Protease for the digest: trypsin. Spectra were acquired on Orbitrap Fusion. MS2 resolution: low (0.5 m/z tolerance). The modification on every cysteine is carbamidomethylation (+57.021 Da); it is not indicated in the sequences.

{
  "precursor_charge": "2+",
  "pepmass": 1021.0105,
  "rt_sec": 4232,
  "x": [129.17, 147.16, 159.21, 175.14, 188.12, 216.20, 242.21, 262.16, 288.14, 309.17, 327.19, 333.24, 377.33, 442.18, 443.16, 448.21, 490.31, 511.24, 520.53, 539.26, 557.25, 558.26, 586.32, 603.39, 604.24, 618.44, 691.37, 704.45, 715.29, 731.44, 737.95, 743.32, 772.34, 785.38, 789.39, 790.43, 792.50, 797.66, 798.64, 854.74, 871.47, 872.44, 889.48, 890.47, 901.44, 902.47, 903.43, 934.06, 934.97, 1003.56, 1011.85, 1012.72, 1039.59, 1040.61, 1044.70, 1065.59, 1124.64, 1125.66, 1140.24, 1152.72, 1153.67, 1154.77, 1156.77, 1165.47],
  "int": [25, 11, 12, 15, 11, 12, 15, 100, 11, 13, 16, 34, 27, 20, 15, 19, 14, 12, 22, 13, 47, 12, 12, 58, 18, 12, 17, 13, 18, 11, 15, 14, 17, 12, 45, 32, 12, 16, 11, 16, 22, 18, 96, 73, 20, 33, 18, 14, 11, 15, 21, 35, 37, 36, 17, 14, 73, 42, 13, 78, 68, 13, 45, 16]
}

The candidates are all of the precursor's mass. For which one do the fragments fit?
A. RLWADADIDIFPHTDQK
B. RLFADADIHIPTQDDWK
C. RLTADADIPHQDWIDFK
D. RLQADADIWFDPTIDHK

B, i.e. RLFADADIHIPTQDDWK.

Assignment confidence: 0.99
Ions assigned: 129.17 is a1+ or y1-H2O+; 147.16 is y1+; 159.21 is Imm-W; 242.21 is a2+; 333.24 is y2+; 448.21 is y3+; 586.32 is b5-NH3+; 603.39 is b5+; 604.24 is b5+ isotope; 691.37 is y5+; 772.34 is b7-NH3+; 789.39 is b7+; 792.50 is y6+; 871.47 is y7-H2O+; 889.48 is y7+; 902.47 is b8+; 903.43 is b8+ isotope; 1039.59 is b9+; 1152.72 is b10+; 1153.67 is b10+ isotope